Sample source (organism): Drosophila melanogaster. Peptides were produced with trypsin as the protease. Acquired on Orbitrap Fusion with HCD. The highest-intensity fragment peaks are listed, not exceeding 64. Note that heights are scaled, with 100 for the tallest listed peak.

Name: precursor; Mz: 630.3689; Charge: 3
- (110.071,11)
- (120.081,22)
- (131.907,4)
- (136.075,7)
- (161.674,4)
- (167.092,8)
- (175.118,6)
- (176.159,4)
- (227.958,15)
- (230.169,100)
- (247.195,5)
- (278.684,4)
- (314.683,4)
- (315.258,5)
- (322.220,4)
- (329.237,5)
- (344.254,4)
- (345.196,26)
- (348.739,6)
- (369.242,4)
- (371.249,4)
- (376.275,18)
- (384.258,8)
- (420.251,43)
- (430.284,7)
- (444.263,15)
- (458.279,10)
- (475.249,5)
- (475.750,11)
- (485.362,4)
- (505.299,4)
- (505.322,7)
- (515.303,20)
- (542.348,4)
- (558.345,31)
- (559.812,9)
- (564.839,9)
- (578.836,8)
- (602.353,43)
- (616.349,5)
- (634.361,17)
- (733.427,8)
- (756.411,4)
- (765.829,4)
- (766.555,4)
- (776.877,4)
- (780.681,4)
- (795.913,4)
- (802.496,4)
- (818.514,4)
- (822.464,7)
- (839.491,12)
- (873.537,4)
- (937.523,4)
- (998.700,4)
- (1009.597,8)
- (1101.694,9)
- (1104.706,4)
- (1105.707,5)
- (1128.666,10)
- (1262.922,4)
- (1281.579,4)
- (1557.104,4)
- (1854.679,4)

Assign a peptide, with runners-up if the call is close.
[TMT6plex]-RPLQDIGFVEEK[TMT6plex]
Posterior probability: 0.99

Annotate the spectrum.
- 120.081: imm(F)
- 230.169: tag ion
- 376.275: y1
- 420.251: b5++
- 505.299: b7++
- 505.322: y2
- 578.836: b8++
- 616.349: y3-H2O
- 634.361: y3
- 733.427: y4
- 822.464: b5-NH3
- 839.491: b5
- 937.523: y6
- 1009.597: b7